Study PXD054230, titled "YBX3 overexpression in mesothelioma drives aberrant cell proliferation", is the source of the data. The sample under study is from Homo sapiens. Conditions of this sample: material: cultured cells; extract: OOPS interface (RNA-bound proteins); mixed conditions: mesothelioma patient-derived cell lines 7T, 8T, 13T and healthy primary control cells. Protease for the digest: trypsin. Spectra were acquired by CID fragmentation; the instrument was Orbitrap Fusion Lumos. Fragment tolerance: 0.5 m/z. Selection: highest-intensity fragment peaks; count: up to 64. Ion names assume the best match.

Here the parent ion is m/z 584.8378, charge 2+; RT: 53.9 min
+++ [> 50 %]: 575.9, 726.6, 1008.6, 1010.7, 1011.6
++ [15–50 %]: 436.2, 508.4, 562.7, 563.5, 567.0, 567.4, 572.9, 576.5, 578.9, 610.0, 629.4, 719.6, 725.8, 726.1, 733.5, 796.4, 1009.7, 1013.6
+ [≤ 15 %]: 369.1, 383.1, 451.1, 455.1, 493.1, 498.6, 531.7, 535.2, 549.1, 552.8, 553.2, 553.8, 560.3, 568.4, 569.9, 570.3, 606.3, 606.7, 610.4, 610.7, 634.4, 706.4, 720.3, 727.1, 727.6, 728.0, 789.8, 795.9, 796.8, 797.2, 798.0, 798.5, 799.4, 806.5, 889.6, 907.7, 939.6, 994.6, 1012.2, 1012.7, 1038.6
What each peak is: [(436.2, "b1"), (535.2, "b2"), (563.5, "y5"), (575.9, "prec-H2O++"), (606.3, "b3"), (634.4, "y6"), (719.6, "b4"), (733.5, "y7"), (806.5, "b5"), (889.6, "b6-H2O"), (907.7, "b6"), (994.6, "b7")]
Best candidate: [+304.2071]-MVALSTSR, probability 99%
Mass error: +0.4 ppm
Intensity explained: 20%
Cleavages seen: 7 of 7
Protein: Queuine tRNA-ribosyltransferase catalytic subunit 1 (QTRT1, Q9BXR0)
Residues: 242-249
Species: Homo sapiens
Observed mass: 1167.661 Da
Order taken from the database: none